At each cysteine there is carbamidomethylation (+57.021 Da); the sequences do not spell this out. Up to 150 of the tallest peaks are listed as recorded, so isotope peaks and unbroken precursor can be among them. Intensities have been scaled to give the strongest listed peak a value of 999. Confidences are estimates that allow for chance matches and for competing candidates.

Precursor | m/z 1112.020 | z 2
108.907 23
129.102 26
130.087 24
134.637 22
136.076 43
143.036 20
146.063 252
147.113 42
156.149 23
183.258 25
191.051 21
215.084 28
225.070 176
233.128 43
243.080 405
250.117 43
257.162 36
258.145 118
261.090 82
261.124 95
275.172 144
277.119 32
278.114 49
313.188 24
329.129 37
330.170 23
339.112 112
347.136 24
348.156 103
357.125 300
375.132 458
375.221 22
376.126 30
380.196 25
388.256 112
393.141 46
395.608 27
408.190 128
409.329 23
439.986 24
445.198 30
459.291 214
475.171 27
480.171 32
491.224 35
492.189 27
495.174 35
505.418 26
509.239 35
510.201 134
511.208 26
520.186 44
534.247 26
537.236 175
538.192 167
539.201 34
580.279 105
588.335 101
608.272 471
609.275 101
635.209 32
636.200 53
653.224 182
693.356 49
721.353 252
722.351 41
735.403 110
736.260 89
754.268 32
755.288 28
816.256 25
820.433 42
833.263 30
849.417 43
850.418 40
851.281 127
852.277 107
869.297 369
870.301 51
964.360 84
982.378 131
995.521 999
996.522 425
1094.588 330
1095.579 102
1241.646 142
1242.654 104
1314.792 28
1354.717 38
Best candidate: (ac)-MSNYDTDLFVPYFEAIQK
Chance of being right: 90%
Close rivals: none close
Modifications: acetylation on the N-terminus | Molecular formula: C103H147N21O32S | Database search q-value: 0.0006 | From protein: Alanine--tRNA ligase, cytoplasmic (AARS1, P49588) | Protein positions: 255-272 | Species: Homo sapiens | Precursor neutral mass: 2222.025 Da
Peak identities:
* 129.102 = y1-H2O
* 130.087 = y1-NH3
* 136.076 = imm. Y
* 146.063 = a1
* 147.113 = y1
* 233.128 = internal PY-CO
* 243.080 = b2-H2O
* 250.117 = internal NY-CO
* 257.162 = y2-H2O
* 258.145 = y2-NH3
* 261.090 = b2
* 261.124 = internal PY
* 275.172 = y2
* 277.119 = internal FE
* 278.114 = internal NY
* 313.188 = internal AIQ
* 347.136 = a3
* 348.156 = internal FEA
* 357.125 = b3-H2O
* 375.132 = b3
* 388.256 = y3
* 393.141 = internal NYD
* 408.190 = internal PYF
* 459.291 = y4
* 480.171 = internal SNYD
* 495.174 = internal YDTD
* 510.201 = a4
* 511.208 = a4 isotope
* 520.186 = b4-H2O
* 537.236 = internal PYFE
* 538.192 = b4
* 588.335 = y5
* 608.272 = internal PYFEA
* 609.275 = internal PYFEA isotope
* 635.209 = b5-H2O
* 636.200 = b5-NH3
* 653.224 = b5
* 721.353 = internal PYFEAI
* 722.351 = internal PYFEAI isotope
* 735.403 = y6
* 736.260 = b6-H2O
* 754.268 = b6
* 851.281 = b7-H2O
* 869.297 = b7
* 870.301 = b7 isotope
* 964.360 = b8-H2O
* 982.378 = b8
* 995.521 = y8
* 996.522 = y8 isotope
* 1094.588 = y9
* 1241.646 = y10
* 1242.654 = y10 isotope

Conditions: Species: Homo sapiens. The sample: run type: fraction series; material: kidney cortex biopsy, pooled; fraction: gel slice 07. Proteins were cut into peptides with trypsin. Mass spectrometer: Q Exactive HF.